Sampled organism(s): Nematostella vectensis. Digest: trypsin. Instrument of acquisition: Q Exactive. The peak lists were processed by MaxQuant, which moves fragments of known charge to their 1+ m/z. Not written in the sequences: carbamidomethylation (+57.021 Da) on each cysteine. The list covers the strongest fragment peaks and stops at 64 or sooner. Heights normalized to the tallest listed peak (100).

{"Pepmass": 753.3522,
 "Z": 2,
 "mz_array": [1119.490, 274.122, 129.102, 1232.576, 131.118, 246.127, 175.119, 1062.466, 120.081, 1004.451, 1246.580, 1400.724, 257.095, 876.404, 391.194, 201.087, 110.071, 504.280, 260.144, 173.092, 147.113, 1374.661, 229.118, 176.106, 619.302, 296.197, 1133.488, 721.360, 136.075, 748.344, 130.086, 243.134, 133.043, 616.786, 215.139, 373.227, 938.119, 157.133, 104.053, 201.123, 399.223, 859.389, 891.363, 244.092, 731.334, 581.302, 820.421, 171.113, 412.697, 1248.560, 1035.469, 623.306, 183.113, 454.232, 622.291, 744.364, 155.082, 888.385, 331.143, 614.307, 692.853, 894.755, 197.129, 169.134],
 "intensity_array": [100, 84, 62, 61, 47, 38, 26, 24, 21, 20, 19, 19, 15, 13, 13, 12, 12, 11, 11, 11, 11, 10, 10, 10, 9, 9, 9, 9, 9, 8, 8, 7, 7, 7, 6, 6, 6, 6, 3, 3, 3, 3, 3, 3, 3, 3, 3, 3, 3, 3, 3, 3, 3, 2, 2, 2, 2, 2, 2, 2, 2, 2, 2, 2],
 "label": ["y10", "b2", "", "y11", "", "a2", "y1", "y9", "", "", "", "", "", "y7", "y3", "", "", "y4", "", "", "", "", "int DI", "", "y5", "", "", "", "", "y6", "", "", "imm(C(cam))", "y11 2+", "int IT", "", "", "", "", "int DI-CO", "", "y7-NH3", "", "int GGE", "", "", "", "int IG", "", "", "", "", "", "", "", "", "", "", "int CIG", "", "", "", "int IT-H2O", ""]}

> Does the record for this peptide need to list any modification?
No, there is none to report.

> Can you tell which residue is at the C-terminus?
Arginine, R.

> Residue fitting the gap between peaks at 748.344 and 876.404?
With a residue mass of 128.059, glutamine (Q) matches the gap of 128.060.

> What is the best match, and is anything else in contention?
LCIGGEQEDITDR
Confidence: confident, 99%

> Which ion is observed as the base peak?
The signal at m/z 1119.490 corresponds to y10, namely the last 10 residues (GGEQEDITDR), charge 1+.

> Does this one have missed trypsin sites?
Zero missed sites.

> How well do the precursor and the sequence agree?
That is an error of +4.7 ppm, since the calculated m/z is 753.3487.

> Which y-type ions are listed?
y1, y3, y4, y5, y6, y7, y9, y10 and y11.